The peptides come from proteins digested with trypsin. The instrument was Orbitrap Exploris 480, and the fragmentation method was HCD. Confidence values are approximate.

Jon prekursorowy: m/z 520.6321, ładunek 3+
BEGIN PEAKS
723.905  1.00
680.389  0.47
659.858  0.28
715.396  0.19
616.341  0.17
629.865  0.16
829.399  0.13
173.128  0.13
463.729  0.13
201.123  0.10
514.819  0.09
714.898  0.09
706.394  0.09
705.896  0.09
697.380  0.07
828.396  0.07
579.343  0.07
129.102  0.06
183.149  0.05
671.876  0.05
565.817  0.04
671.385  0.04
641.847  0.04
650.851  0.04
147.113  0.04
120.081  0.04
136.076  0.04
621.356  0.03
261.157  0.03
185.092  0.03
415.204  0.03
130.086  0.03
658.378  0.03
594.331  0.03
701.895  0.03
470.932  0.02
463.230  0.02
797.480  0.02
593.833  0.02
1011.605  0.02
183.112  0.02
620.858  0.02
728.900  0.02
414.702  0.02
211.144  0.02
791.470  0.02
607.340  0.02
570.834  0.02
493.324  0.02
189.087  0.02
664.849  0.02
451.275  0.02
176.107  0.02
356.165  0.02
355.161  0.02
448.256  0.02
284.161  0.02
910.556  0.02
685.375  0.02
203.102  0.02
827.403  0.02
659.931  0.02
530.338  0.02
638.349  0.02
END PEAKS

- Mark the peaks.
  - y1 +K, 147.113
- y2 +N, 261.157
- y4 +LR, 530.338
- y8^2, 514.819
- y9^2 +E, 579.343
- y10^2 +T, 629.865
- y11^2 +T, 680.389
- y12^2 +S, 723.905
- b2 +IS, 201.123
- y1-18, 129.102
- y1-17, 130.086
- y6-17, 797.480
- y7-17, 910.556
- y8-17, 1011.605
- y10-18^2, 620.858
- y10-17^2, 621.356
- y11-18^2, 671.385
- y11-17^2, 671.876
- y12-18^2, 714.898
- y12-17^2, 715.396
- b2-18, 183.112
- b3-18, 284.161
- a2, 173.128
- int. TT-18, 185.092
- int. ST, 189.087
- int. TT, 203.102

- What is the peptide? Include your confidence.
  1. ISTTETLQRLRNK (0.99)

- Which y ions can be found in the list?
  y1, y2, y4, y8, y9, y10, y11 and y12.

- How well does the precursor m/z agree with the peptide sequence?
  The mass error is -3.0 ppm, as the calculated m/z is 520.6336.

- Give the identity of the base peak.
  The m/z 723.905 peak is y12^2, meaning the last 12 residues (STTETLQRLRNK), charge 2+.

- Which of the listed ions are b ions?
  b2.